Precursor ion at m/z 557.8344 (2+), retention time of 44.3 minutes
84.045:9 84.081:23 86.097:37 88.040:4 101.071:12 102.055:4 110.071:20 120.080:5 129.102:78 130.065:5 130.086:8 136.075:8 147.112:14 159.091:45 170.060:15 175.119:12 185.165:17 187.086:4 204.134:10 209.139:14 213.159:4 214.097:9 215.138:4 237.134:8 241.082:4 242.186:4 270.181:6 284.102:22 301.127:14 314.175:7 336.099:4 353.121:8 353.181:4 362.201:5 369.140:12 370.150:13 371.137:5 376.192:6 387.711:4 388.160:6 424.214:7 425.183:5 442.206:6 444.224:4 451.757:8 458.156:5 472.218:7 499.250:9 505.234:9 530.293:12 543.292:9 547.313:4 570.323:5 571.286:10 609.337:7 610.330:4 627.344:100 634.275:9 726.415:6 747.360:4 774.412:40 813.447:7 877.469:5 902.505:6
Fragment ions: 84.081 immonium K-NH3, 86.097 immonium L/I, 129.102 y1-H2O, 130.086 y1-NH3, 136.075 immonium Y, 147.112 y1, 185.165 a2, 204.134 y2, 213.159 b2, 387.711 y8²⁺, 451.757 y9²⁺, 472.218 int. PGGPY, 571.286 int. PGGPYV, 774.412 y8, 902.505 y9
Best hit: VIKPGGPYVGK, probability 0.90
Modifications: none
Calculated mass: 1113.6546 Da
Precursor mass error: -0.3 ppm
Intensity explained: 35%
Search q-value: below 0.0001
From protein: RNA polymerase II elongation factor ELL2 (Ell2, Q3UKU1)
Protein positions: 152-162
Organism: Mus musculus
Residues whose order the peaks leave open: V1-I2, P4-V9

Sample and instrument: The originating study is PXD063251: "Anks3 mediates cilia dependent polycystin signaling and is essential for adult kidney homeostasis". Organism: Mus musculus. Sample details: strain: Pkd1 flox/flox; Pax8rtTA; TetOCre; material: primary kidney cell culture; extract: anti-Anks3 immunoprecipitate, 75 kDa gel band. Peptides were generated by digestion with trypsin. The instrument in this experiment was Q Exactive Plus.